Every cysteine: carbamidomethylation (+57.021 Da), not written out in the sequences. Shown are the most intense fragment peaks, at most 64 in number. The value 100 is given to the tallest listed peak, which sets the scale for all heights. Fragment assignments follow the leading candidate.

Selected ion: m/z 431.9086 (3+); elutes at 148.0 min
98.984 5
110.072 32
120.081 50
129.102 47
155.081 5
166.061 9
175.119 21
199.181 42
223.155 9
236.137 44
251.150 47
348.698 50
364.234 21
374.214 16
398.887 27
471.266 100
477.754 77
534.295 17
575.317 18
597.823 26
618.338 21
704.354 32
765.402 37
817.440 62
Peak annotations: y1+ 175.119, y3+ 374.214, y4+ 471.266, y4++ 236.137, y5+ 618.338, y6+ 765.402, y10++ 597.823, y10+++ 398.887, immonium F 120.081
Matches:
  VPGFKFFPAQR	near certain
PTMs: none; Matched intensity: 42%; Bond coverage: 6 of 10; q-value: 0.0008; From protein: SPOR domain-containing protein (PP_5077, Q88CV3); Residues: 25-35; Organism: Pseudomonas putida; Residues the ladder does not order: P2-K5, A9-Q10

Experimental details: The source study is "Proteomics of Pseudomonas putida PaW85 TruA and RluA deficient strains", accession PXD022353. Biological source: Pseudomonas putida KT2440. Sample details: strain: PaW85 (KT2440 isogenic); material: whole cells; genotype: truA deletion; medium: M9 glucose + casamino acids; time: mid-log phase. The peptides result from digestion with trypsin. Acquisition instrument: LTQ Orbitrap XL.